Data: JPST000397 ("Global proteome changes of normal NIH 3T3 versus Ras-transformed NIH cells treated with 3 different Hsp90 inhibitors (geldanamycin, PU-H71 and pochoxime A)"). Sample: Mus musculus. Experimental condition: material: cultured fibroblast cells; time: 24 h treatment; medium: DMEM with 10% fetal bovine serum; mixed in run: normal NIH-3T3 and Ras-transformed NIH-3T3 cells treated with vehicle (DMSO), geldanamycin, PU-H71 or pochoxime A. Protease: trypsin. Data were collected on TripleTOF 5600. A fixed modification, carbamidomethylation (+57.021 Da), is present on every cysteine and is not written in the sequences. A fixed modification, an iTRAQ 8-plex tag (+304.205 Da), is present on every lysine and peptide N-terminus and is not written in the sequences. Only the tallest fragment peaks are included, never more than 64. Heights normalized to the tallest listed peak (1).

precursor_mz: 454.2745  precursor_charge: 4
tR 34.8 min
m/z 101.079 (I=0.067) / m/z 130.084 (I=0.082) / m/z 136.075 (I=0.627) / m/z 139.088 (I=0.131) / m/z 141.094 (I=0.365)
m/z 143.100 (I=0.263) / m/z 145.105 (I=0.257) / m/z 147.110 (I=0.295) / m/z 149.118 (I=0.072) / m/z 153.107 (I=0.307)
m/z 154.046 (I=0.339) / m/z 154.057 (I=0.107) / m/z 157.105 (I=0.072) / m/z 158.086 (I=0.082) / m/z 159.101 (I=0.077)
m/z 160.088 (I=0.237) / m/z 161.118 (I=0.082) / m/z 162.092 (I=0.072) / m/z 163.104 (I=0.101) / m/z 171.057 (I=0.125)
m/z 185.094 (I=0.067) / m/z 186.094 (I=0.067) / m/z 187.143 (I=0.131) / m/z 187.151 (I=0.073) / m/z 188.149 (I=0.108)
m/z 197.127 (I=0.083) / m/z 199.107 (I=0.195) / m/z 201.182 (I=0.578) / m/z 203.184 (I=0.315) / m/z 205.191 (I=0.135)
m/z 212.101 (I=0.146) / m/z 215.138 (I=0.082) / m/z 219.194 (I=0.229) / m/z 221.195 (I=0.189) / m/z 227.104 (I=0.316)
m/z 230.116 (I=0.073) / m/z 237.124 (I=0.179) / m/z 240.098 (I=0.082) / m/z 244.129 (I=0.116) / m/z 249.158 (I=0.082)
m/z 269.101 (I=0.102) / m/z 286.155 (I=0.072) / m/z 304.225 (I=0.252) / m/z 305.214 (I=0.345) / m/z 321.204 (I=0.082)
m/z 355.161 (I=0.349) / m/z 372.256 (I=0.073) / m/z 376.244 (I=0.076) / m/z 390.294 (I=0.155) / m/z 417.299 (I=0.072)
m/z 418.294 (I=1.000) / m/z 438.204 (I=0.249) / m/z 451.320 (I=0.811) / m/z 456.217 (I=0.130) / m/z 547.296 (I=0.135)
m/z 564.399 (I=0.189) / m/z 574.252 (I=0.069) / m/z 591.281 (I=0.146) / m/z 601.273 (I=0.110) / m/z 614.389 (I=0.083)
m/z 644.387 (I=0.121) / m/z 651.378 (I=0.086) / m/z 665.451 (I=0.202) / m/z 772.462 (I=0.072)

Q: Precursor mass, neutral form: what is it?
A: 1813.069 Da. Working: subtract the proton mass 1.00728 from the m/z, then multiply by 4.

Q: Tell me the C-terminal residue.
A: That is lysine (K).

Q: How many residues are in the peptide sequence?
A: 10 residues in total.

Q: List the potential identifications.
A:
- IPEQTYITLK - confident

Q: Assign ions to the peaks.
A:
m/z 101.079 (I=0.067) unassigned / m/z 130.084 (I=0.082) unassigned / m/z 136.075 (I=0.627) imm. Y / m/z 139.088 (I=0.131) unassigned / m/z 141.094 (I=0.365) unassigned
m/z 143.100 (I=0.263) unassigned / m/z 145.105 (I=0.257) unassigned / m/z 147.110 (I=0.295) unassigned / m/z 149.118 (I=0.072) unassigned / m/z 153.107 (I=0.307) unassigned
m/z 154.046 (I=0.339) unassigned / m/z 154.057 (I=0.107) unassigned / m/z 157.105 (I=0.072) unassigned / m/z 158.086 (I=0.082) unassigned / m/z 159.101 (I=0.077) unassigned
m/z 160.088 (I=0.237) unassigned / m/z 161.118 (I=0.082) unassigned / m/z 162.092 (I=0.072) unassigned / m/z 163.104 (I=0.101) unassigned / m/z 171.057 (I=0.125) unassigned
m/z 185.094 (I=0.067) unassigned / m/z 186.094 (I=0.067) unassigned / m/z 187.143 (I=0.131) unassigned / m/z 187.151 (I=0.073) unassigned / m/z 188.149 (I=0.108) unassigned
m/z 197.127 (I=0.083) unassigned / m/z 199.107 (I=0.195) unassigned / m/z 201.182 (I=0.578) unassigned / m/z 203.184 (I=0.315) unassigned / m/z 205.191 (I=0.135) unassigned
m/z 212.101 (I=0.146) unassigned / m/z 215.138 (I=0.082) unassigned / m/z 219.194 (I=0.229) unassigned / m/z 221.195 (I=0.189) unassigned / m/z 227.104 (I=0.316) unassigned
m/z 230.116 (I=0.073) unassigned / m/z 237.124 (I=0.179) unassigned / m/z 240.098 (I=0.082) unassigned / m/z 244.129 (I=0.116) unassigned / m/z 249.158 (I=0.082) unassigned
m/z 269.101 (I=0.102) unassigned / m/z 286.155 (I=0.072) unassigned / m/z 304.225 (I=0.252) unassigned / m/z 305.214 (I=0.345) intact tag / m/z 321.204 (I=0.082) unassigned
m/z 355.161 (I=0.349) int. PEQ / m/z 372.256 (I=0.073) unassigned / m/z 376.244 (I=0.076) unassigned / m/z 390.294 (I=0.155) a1 / m/z 417.299 (I=0.072) unassigned
m/z 418.294 (I=1.000) b1 / m/z 438.204 (I=0.249) unassigned / m/z 451.320 (I=0.811) y1 / m/z 456.217 (I=0.130) unassigned / m/z 547.296 (I=0.135) unassigned
m/z 564.399 (I=0.189) y2 / m/z 574.252 (I=0.069) unassigned / m/z 591.281 (I=0.146) unassigned / m/z 601.273 (I=0.110) unassigned / m/z 614.389 (I=0.083) unassigned
m/z 644.387 (I=0.121) b3 / m/z 651.378 (I=0.086) unassigned / m/z 665.451 (I=0.202) y3 / m/z 772.462 (I=0.072) b4

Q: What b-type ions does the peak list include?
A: b1, b3 and b4.

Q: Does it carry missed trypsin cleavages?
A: None.

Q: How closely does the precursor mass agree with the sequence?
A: Theory gives m/z 454.2775; the error is then -6.7 ppm.

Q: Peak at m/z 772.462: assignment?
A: m/z 772.462 is identified as b4, representing the first 4 residues (IPEQ), charge 1+.